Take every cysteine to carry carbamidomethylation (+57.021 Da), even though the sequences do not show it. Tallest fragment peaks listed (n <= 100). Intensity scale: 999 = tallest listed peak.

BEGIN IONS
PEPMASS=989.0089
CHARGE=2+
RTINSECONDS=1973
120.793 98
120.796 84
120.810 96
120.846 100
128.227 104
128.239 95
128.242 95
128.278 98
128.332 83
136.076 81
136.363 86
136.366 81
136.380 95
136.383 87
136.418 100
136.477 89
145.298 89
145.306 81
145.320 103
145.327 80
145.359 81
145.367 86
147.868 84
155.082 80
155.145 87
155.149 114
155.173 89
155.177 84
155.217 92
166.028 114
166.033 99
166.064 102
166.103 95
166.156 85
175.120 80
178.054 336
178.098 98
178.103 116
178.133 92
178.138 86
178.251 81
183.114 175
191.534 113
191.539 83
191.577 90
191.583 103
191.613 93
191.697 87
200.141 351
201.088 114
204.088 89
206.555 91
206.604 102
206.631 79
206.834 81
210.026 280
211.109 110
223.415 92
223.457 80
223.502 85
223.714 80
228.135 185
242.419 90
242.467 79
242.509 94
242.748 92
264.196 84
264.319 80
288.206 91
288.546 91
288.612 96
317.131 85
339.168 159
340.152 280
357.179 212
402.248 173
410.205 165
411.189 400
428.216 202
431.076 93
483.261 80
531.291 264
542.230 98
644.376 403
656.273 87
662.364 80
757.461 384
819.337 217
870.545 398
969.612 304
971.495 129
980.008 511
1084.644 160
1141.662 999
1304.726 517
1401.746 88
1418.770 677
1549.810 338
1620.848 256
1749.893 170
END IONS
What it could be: {"QVEAMNYGDVLLLENLR": 0.99}
Calculated mass: 1976.0037 Da
Error: -0.2 ppm
Explained intensity: 56%
Cleavages seen: 15 of 16
Protein: Phosphoglycerate kinase (Pgk, Q1PZ80)
Position in protein: 104-120
Precursor neutral mass: 1976.003 Da
What each peak is:
175.120: y1 +R
288.206: y2 +L
402.248: y3 +N
531.291: y4 +E
644.376: y5 +L
757.461: y6 +L
870.545: y7 +L
969.612: y8 +V
1084.644: y9 +D
1141.662: y10 +G
1304.726: y11 +Y
1418.770: y12 +N
1549.810: y13 +M
1620.848: y14 +A
1749.893: y15 +E
228.135: b2 +QV
357.179: b3 +E
428.216: b4 +A
1401.746: y12-NH3
211.109: b2-NH3
339.168: b3-H2O
340.152: b3-NH3
410.205: b4-H2O
411.189: b4-NH3
542.230: b5-NH3
656.273: b6-NH3
819.337: b7-NH3
200.141: a2
980.008: prec-H2O^2
201.088: EA internal
317.131: AMN internal
136.076: Imm-Y

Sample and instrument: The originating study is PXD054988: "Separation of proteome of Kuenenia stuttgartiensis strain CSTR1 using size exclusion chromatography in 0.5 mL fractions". The origin of the sample is Candidatus Kuenenia stuttgartensis. Experimental condition: run type: fraction series; strain: CSTR1; material: cell extract; extract: size exclusion fraction F3 (0.5 mL); fraction: F3. Proteolysis: trypsin. The instrument was Orbitrap Fusion, and the fragmentation method was HCD.